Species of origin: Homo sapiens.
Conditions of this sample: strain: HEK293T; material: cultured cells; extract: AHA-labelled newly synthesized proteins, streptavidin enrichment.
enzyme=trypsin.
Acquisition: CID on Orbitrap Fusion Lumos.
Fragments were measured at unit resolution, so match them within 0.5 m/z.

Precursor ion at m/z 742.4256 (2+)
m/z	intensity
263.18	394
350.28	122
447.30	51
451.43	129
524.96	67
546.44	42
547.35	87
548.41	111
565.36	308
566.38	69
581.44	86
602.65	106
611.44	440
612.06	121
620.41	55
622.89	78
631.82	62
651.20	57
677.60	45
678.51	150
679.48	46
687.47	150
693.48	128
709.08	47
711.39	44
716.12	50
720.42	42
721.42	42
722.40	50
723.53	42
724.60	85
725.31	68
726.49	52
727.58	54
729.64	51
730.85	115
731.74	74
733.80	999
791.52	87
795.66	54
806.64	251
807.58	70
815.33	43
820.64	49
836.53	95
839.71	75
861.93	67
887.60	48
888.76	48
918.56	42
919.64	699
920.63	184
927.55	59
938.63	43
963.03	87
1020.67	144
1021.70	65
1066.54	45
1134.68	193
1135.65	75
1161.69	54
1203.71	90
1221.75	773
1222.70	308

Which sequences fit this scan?
  [TMTpro]-QLFLITNSPF, 98%

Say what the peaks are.
y2 at 263.18; y3 at 350.28; y4-NH3 at 447.30; b2 at 546.44; y5-H2O at 547.35; y5 at 565.36; y5 M+1 at 566.38; y6 at 678.51; y6 M+1 at 679.48; b3 at 693.48; p-H2O++ at 733.80; y7 at 791.52; b4 at 806.64; b4 M+1 at 807.58; b5 at 919.64; b5 M+1 at 920.63; y8 at 938.63; b6 at 1020.67; b6 M+1 at 1021.70; b7 at 1134.68; b7 M+1 at 1135.65; b8-H2O at 1203.71; b8 at 1221.75; b8 M+1 at 1222.70

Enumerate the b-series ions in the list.
b2, b3, b4, b5, b6, b7 and b8.

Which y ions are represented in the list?
y2, y3, y5, y6, y7 and y8.

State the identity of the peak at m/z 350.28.
Ion y3 is the peak at m/z 350.28: the last 3 residues (SPF), charge 1+.

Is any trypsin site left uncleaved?
Zero.